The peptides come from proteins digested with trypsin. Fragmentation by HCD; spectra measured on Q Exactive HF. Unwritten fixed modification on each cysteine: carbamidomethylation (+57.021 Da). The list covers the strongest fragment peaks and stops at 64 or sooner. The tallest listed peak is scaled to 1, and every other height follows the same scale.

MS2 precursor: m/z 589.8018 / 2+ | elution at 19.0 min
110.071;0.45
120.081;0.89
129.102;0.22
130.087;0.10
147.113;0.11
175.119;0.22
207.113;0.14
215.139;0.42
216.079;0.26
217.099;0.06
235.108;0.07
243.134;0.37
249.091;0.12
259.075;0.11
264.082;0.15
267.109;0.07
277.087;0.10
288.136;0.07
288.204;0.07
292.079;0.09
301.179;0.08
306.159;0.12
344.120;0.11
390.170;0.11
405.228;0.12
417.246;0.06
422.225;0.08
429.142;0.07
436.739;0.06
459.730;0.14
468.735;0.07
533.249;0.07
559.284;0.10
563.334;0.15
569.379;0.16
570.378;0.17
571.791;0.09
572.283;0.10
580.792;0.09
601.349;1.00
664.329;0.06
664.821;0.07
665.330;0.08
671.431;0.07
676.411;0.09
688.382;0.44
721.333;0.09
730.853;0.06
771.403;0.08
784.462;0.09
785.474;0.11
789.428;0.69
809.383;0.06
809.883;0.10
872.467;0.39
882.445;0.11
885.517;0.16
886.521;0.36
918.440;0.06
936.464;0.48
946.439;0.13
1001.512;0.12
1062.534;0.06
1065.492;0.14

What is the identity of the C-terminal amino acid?
R, arginine.

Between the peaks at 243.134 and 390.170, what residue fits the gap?
For a gap of 147.036, the match is methionine (M) with oxidation, with residue mass 147.035.

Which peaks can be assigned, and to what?
175.119 = y1 +R; 306.159 = y2 +M; 405.228 = y3 +V; 601.349 = y5 +PV; 301.179 = y5^2+; 688.382 = y6 +S; 789.428 = y7 +T; 936.464 = y8 +M[Oxidation]; 468.735 = y8^2+; 243.134 = b2 +IE; 390.170 = b3 +M[Oxidation]; 872.467 = y8-64; 436.739 = y8-64^2+; 459.730 = y8-18^2+; 1001.512 = y9-64; 215.139 = a2; 580.792 = p-18^2+; 249.091 = internal M[Oxidation]T; 259.075 = internal EM[Oxidation]-18; 277.087 = internal EM[Oxidation]

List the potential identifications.
IEM[Oxidation]TSPVVMR
Confidence: 0.99

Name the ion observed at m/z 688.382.
mz=688.382; ion=y6; description=the last 6 residues (SPVVMR), charge 1+

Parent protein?
Heme-binding protein 2-like (F2P81_015127, A0A6A4SHY0), residues 88 to 97 (not unique: other genes encoding it, 2).

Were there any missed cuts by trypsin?
Missed sites: 0.